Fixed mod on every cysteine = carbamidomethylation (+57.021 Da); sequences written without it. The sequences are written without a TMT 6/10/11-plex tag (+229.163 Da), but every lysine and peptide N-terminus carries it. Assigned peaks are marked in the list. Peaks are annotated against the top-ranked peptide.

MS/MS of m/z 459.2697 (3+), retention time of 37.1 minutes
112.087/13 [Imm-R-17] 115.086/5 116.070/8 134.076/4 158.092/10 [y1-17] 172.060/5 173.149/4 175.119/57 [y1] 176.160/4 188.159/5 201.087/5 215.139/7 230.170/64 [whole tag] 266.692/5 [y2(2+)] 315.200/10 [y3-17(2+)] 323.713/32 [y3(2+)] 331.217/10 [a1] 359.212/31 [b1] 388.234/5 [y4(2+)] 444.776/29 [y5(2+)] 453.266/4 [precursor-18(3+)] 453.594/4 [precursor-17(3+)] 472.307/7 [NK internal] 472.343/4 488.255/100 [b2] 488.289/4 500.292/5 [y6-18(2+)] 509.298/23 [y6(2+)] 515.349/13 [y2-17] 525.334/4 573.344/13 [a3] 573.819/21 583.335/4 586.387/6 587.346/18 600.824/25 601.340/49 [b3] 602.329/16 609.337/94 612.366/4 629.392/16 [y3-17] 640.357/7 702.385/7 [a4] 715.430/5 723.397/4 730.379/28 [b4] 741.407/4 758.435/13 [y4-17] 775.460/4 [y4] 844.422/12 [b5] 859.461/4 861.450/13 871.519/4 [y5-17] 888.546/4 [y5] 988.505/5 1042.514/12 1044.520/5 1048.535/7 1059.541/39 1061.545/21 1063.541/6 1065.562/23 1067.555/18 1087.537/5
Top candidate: EEIENKR (confidence 99%)
Molecular formula: C53[13C]8H104N14[15N]2O19 | Precursor mass error: -0.0 ppm | Backbone bonds with an ion: 6 of 6 | Protein's organism: Drosophila melanogaster

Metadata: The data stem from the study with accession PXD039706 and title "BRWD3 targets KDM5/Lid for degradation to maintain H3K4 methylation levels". Organism of origin: Drosophila melanogaster. Conditions of this sample: material: embryos; time: 18-24 h after egg laying; extract: anti-HA immunoprecipitation; mixed conditions: BRWD3-HA IP and Oregon-R control IP, 3 replicates each. Peptides were generated by digestion with trypsin. Acquired on Orbitrap Fusion with HCD.